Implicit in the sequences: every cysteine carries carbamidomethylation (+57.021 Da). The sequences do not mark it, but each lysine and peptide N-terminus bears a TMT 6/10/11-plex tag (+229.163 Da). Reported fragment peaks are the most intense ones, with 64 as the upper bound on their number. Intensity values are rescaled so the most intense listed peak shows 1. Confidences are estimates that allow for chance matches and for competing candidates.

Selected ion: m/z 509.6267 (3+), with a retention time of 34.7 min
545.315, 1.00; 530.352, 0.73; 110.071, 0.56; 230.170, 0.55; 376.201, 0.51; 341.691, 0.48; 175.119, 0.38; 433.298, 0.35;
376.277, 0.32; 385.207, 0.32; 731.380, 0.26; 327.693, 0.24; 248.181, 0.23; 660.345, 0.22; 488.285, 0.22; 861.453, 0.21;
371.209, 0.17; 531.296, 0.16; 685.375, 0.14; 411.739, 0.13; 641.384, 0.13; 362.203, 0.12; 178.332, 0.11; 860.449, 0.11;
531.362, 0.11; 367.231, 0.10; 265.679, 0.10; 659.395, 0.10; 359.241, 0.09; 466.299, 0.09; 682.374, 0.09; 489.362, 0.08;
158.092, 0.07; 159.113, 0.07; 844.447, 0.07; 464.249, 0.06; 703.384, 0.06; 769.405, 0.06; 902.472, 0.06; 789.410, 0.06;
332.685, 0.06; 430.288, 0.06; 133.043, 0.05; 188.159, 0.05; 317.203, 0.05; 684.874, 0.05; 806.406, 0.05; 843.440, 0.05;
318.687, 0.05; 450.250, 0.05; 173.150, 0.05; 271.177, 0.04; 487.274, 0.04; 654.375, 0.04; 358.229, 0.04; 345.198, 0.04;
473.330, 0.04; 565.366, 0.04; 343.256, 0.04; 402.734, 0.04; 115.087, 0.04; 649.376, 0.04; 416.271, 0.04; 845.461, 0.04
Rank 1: LSDHSVEPGK, probability 99%
PTMs: only the fixed ones | Monoisotopic mass: 1525.8506 Da | Explained intensity: 55% | Bond coverage: 9 of 9 | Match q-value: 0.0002 | Source protein: Titin (TTN, Q8WZ42) | Position in protein: 6919-6928
Peaks accounted for:
b3: 545.32
y3: 530.35
Imm-H: 110.07
intact tag: 230.17
b5-H2O(2+): 376.20
b4(2+): 341.69
y2: 433.30
y1: 376.28
b5(2+): 385.21
y4-H2O: 641.38
y3(2+): 265.68
y4: 659.40
b4: 682.37
b5: 769.41
b4-H2O(2+): 332.69
b2: 430.29
a4: 654.38
b1: 343.26
y2-NH3: 416.27
Likely also present: SVDEALR/2 at m/z 509.79, with y1 175.12, y3 359.24, y4 488.29, b3 531.30, b4 660.35, b5 731.38

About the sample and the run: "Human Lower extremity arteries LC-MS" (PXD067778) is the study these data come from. The sample under study is from Homo sapiens. Recorded for this sample: material: lower extremity artery. Proteolytic enzyme: trypsin. Acquired on TripleTOF 5600 with HCD.